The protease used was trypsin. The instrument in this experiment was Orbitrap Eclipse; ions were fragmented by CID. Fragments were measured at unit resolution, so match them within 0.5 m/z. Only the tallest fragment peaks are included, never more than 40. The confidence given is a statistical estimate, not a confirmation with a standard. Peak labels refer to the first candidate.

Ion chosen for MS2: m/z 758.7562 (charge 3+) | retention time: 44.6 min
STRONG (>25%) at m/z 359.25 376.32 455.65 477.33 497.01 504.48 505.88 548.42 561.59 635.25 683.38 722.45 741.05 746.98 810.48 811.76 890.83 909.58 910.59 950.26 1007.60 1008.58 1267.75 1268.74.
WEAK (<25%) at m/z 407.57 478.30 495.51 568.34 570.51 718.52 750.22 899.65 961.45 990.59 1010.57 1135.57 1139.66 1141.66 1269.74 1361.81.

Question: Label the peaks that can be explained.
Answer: 376.32 y1; 477.33 y2; 548.42 y3; 635.25 y4; 722.45 y5; 1007.60 y8; 504.48 y8(2+); 1135.57 y9; 568.34 y9(2+); 810.48 b6; 909.58 b7; 1010.57 b8; 1139.66 b9; 570.51 b9(2+); 1267.75 b10; 899.65 b16(2+); 950.26 b17(2+); 359.25 y1-NH3; 990.59 y8-NH3; 561.59 b9-H2O(2+); 811.76 b14-H2O(2+); 683.38 y11(2+) or b11(2+); 478.30 y2+i; 1008.58 y8+i; 1268.74 b10+i

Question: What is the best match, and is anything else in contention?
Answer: (+229.16)-VAVDPVVTEQPSTSSATK(+229.16) (99%)

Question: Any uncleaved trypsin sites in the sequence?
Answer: No site was missed.

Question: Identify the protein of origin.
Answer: PH-interacting protein (Phip, Q8VDD9), residues 1511 to 1528.